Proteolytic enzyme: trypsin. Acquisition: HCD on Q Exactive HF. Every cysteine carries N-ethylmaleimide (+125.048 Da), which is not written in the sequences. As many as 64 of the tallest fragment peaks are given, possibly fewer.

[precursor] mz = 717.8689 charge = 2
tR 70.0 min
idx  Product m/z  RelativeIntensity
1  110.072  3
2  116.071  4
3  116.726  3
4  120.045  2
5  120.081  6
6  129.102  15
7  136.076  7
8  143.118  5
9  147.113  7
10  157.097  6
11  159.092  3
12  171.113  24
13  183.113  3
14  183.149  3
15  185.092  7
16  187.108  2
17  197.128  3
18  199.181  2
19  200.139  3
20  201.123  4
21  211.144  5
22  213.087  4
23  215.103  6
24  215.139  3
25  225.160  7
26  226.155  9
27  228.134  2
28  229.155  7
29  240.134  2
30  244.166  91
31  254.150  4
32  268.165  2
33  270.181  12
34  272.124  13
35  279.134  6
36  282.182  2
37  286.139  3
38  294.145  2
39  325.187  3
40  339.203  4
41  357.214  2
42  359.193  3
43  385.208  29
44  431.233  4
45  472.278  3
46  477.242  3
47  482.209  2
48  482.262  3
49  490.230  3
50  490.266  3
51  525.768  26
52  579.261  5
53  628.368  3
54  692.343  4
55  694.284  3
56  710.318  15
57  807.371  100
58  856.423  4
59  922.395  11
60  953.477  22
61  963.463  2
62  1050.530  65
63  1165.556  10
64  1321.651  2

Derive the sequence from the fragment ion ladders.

Given a precursor m/z of 717.8689 and a charge of 2+, the neutral mass equals 1433.723 Da.

In the y series, reading runs from the C-terminus and begins at water plus a proton (19.018):
y1 147.113: +128.095 = K
y2 244.166: +97.053 = P
y3 359.193: +115.027 = D
y4 472.278: +113.085 = L/I
y 628.368: +156.090 = a gap that may be R, or G + V (this step gives no order)
y 856.423: +228.055 = C(+125.05)
y 953.477: +97.054 = P
y 1050.530: +97.053 = P
y 1165.556: +115.026 = D
y 1321.651: +156.095 = a gap that may be R, or G + V (this step gives no order)
Last y ion to whole peptide (MH+): 113.08 = L/I

From the N-terminus, the b series, with one proton (1.007) as its origin:
b2 171.113: +170.106 = a gap that may be A + V, or G + L/I (this step gives no order)
b3 270.181: +99.068 = V
b4 385.208: +115.027 = D
b5 482.262: +97.054 = P
b7 807.371: +325.109 = a gap that may be C(+125.05) + P (this step gives no order)
b 963.463: +156.092 = a gap that may be R, or G + V (this step gives no order)

Given the precursor mass, the b ion at 171.113 and the y ion at 1321.651 break bonds that are 57.03 apart: G

Partial sequence: LGVDPPC{156.092}LDPK. L stands for leucine or isoleucine, which have the same mass.

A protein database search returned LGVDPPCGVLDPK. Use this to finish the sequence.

GV weighs 156.090, for the gap of 156.092.
The whole peptide comes to 1433.722 Da, against 1433.723 measured.

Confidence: confident, 99%
Explained peaks: 807.37: b7, 244.17: y2, 1050.53: y9, 385.21: b4, 525.77: y9 2+, 171.11: b2, 953.48: y8, 129.10: y1-H2O, 710.32: internal-PCGVLD, 272.12: internal-GVD, 270.18: b3, 1165.56: y10, 226.16: y2-H2O, 185.09: internal-DP-CO, 147.11: y1, 157.10: internal-GV, 215.10: internal-VD, 143.12: a2, 579.26: internal-PPCGV, 692.34: internal-PPCGVL, 213.09: internal-DP, 856.42: y7, 477.24: y8 2+, 472.28: y4, 482.26: b5, 359.19: y3, 628.37: y6, 482.21: internal-PCGV, 357.21: a4, 187.11: internal-VD-CO, 1321.65: y12, 963.46: b9